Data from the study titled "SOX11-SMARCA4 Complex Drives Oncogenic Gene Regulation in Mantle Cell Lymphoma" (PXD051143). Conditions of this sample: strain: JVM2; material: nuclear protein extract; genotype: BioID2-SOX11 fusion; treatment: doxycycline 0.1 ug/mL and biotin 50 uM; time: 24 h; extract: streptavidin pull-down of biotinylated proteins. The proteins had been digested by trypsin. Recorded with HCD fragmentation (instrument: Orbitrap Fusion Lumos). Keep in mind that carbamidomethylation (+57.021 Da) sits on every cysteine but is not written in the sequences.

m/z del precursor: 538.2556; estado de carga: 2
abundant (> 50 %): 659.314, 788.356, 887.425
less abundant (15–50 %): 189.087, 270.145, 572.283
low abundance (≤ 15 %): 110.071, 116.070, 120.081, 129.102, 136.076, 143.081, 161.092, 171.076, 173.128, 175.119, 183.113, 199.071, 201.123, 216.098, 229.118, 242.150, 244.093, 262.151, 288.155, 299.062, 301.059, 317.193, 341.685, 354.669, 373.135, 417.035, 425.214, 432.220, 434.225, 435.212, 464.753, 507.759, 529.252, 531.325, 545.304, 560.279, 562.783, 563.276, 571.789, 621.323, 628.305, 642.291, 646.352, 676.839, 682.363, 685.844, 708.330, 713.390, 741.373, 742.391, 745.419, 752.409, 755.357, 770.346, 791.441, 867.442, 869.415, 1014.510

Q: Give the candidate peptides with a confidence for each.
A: {"STVESFYSR": 0.99}

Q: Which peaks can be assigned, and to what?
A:
120.081,immonium F
136.076,immonium Y
161.092,a2
171.076,b2-18
173.128,int TV-28
175.119,y1
183.113,int TV-18
189.087,b2
201.123,int TV
229.118,int VE
262.151,y2
270.145,b3-18
288.155,b3
425.214,y3
435.212,y7-18^2
529.252,precursor-18^2
572.283,y4
642.291,y5-17
659.314,y5
770.346,y6-18
788.356,y6
869.415,y7-18
887.425,y7

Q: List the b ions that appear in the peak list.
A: b2 and b3.

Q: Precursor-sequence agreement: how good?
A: m/z calculated: 538.2564. Resulting error: -1.4 ppm.